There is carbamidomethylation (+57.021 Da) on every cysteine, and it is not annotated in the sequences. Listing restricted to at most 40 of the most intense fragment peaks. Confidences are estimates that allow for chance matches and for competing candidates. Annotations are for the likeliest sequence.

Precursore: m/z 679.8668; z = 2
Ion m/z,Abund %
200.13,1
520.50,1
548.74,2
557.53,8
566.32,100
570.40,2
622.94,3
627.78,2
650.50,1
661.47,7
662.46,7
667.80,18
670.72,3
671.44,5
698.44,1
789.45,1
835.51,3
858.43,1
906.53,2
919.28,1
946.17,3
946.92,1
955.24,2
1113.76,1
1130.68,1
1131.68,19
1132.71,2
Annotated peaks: y10++ (566.32) | y10 (1131.68) | y10-H2O++ (557.53) | b6 (661.47) | y7 (835.51) | y11++ (622.94) | y8 (906.53) | y10 13C (1132.71) | y5 (570.40) | b8-H2O (858.43) | b7 (789.45)
Putative peptide: NIPQAHQSLTNK[Label:13C(6)15N(2)]
Confidence: 0.99
Modifications: a heavy SILAC label on K12; Precursor mass error: -0.2 ppm; Bond coverage: 6 of 11; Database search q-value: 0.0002; From protein: D-3-phosphoglycerate dehydrogenase (serA, A0A0H3KDB7); Protein positions: 118-129

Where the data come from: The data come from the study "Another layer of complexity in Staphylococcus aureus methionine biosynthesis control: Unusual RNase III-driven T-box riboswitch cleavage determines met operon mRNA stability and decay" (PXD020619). The sample is from Staphylococcus aureus subsp. aureus str. Newman. Proteins were digested with trypsin. Fragmentation by CID. Fragment masses are of low resolution, good to about 0.5 m/z.